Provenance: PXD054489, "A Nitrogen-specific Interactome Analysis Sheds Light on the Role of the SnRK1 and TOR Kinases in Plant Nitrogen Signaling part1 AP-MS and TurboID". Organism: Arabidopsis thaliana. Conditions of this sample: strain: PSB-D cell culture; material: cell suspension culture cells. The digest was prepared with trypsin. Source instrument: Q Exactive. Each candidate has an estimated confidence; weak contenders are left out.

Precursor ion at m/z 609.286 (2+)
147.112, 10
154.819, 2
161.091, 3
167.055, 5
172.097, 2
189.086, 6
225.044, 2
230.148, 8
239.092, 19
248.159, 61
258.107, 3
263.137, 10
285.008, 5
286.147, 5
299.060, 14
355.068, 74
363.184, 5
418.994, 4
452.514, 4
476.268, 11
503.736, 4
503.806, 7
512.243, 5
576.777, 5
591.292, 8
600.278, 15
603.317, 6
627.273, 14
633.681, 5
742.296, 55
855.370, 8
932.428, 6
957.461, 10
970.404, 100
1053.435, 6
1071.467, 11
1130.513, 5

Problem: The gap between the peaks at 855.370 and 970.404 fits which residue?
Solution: Difference 115.034, in line with aspartate (D) (residue mass 115.027).

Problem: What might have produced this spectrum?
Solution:
1. REPEDDIDTK, 99%

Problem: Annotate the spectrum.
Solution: 970.404 -> b8 | 248.159 -> y2 | 742.296 -> b6 | 600.278 -> parent-H2O(2+) | 627.273 -> b5 | 476.268 -> y4 | 1071.467 -> b9 | 147.112 -> y1 | 230.148 -> y2-H2O | 855.370 -> b7 | 591.292 -> y5 | 932.428 -> y8 | 1053.435 -> b9-H2O | 512.243 -> b4 | 363.184 -> y3 | 286.147 -> b2

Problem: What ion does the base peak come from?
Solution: The signal at m/z 970.404 corresponds to b8, namely the first 8 residues (REPEDDID), charge 1+.